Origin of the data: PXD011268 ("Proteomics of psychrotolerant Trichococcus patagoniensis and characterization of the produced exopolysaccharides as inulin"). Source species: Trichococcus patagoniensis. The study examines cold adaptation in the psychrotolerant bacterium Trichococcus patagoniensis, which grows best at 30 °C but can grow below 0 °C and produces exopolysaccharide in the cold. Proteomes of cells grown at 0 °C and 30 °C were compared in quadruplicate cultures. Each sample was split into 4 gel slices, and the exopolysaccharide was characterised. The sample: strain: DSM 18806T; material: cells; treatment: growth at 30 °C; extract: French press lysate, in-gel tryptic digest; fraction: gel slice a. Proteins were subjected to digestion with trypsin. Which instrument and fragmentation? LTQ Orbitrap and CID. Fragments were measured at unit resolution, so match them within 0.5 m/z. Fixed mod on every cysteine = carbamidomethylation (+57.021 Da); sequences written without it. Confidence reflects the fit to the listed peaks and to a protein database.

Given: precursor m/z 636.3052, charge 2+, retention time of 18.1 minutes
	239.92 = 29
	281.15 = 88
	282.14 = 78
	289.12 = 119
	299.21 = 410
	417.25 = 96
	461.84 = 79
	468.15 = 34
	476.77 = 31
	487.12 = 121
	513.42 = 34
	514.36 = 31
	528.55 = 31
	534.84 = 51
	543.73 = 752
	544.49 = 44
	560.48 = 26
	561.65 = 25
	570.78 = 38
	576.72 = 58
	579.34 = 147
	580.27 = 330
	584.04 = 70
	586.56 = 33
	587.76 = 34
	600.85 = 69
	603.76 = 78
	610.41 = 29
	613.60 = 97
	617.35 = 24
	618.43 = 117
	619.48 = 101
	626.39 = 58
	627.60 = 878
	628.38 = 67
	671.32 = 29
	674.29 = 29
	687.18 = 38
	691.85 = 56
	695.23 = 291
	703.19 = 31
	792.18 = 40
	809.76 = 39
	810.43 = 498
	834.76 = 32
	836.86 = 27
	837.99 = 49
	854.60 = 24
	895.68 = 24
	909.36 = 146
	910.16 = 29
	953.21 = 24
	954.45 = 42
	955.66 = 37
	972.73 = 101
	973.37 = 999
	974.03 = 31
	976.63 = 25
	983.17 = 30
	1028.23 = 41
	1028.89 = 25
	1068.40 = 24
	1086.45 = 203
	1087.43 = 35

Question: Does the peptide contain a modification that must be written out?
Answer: Nope.

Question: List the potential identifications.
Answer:
  NALYDDYKGGR, confident, 99%

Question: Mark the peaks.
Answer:
281.15,b(3)-H2O
289.12,y(3)
299.21,b(3)
417.25,y(4)
487.12,y(8)++
543.73,y(9)++
579.34,y(10)++
580.27,y(5)
627.60,prec-H2O++
674.29,b(6)-H2O
695.23,y(6)
810.43,y(7)
973.37,y(8)
1068.40,y(9)-H2O
1086.45,y(9)
1087.43,y(9) 13C

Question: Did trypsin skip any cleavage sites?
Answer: The enzyme failed to cut after K8, giving a count of 1.

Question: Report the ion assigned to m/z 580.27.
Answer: The signal at m/z 580.27 corresponds to y(5), namely the last 5 residues (YKGGR), charge 1+.